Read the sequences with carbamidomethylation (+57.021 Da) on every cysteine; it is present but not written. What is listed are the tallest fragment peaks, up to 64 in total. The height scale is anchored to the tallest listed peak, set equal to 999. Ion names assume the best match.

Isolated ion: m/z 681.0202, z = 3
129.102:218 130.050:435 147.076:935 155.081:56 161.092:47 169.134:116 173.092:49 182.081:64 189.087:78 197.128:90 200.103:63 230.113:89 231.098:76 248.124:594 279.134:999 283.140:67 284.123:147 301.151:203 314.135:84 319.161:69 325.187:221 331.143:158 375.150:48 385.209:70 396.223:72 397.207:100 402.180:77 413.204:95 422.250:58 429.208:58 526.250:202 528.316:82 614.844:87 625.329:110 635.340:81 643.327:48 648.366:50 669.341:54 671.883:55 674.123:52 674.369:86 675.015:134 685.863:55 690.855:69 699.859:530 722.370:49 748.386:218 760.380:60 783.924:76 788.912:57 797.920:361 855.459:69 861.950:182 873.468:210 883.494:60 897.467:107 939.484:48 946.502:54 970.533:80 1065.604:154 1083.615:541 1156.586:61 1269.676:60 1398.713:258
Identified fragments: 147.076 y_1 +Q; 248.124 y_2 +T; 319.161 y_3 +A; 189.087 b_2 +ST; 375.150 b_4 +GE; 760.380 b_7 +KEK; 873.468 b_8 +L; 1156.586 b_11 +PGE; 1269.676 b_12 +L; 635.340 b_12^2; 1398.713 b_13 +E; 699.859 b_13^2; 748.386 b_14^2 +P; 797.920 b_15^2 +V; 861.950 b_16^2 +Q; 897.467 b_17^2 +A; 130.050 y_1-NH3; 230.113 y_2-H2O; 231.098 y_2-NH3; 301.151 y_3-H2O; 429.208 y_4-H2O; 625.329 y_6-H2O; 855.459 b_8-H2O; 690.855 b_13-H2O^2; 788.912 b_15-H2O^2; 939.484 b_18-NH3^2; 161.092 a_2; 675.015 parent-H2O^3; 155.081 int. PG; 169.134 int. PV-CO; 173.092 int. AT; 197.128 int. PV; 200.103 int. QA; 284.123 int. PGE; 325.187 int. PVQ; 396.223 int. PVQA; 397.207 int. LPGE; 526.250 int. PGELE
Top hit: STGEKEKLPGELEPVQATQ [99%]
Modifications: none; Chemical formula: C87H145N23O33; Matched intensity: 65%; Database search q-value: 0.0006; From protein: Eukaryotic translation initiation factor 3 subunit G (EIF3G, O75821); Taxon: Homo sapiens; Termini: one end was not made by the enzyme; Residues the ladder does not order: S1-T2, G3-E4, K5-K7, P9-E11

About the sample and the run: The biological source of the sample is Homo sapiens. Experimental condition: strain: HEK 293T; extract: chymotrypsin digest. The proteins were cleaved with chymotrypsin. Fragment spectra were generated by HCD and measured on Q Exactive.